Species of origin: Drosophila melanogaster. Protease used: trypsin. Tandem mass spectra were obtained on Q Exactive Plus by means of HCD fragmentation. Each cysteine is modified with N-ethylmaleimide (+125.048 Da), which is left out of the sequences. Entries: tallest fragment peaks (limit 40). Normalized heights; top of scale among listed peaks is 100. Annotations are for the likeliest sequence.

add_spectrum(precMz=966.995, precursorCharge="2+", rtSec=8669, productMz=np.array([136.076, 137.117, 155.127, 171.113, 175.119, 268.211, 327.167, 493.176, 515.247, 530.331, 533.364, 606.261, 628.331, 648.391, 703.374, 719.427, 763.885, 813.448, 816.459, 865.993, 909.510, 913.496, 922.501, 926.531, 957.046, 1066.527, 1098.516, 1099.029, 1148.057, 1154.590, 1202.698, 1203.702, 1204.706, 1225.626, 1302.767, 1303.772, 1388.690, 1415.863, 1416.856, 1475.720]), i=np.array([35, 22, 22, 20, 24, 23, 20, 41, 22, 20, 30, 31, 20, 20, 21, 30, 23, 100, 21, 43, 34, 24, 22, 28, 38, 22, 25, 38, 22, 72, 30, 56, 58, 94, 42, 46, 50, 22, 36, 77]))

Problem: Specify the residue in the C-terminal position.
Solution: Residue: arginine (R).

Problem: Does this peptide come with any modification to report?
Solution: No, none to report.

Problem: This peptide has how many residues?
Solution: 17 residues in total.

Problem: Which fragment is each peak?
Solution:
136.076: imm(Y)
171.113: b2
175.119: y1
327.167: b4-H2O
530.331: y4
628.331: y5-NH3
813.448: y7
909.510: y8-NH3
926.531: y8
1154.590: y9
1225.626: y10
1388.690: y11
1475.720: y12

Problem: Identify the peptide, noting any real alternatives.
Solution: AVSSLSYACLPADLEIR - 0.99

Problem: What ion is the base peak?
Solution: The ion observed at m/z 813.448 is y7. It represents the last 7 residues (PADLEIR), charge 1+.

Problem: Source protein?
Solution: NF-kappa-B inhibitor cactus (cact, Q03017), residues 342 to 358; it is shared, with other genes numbering 1.

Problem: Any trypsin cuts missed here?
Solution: Missed cleavages: none.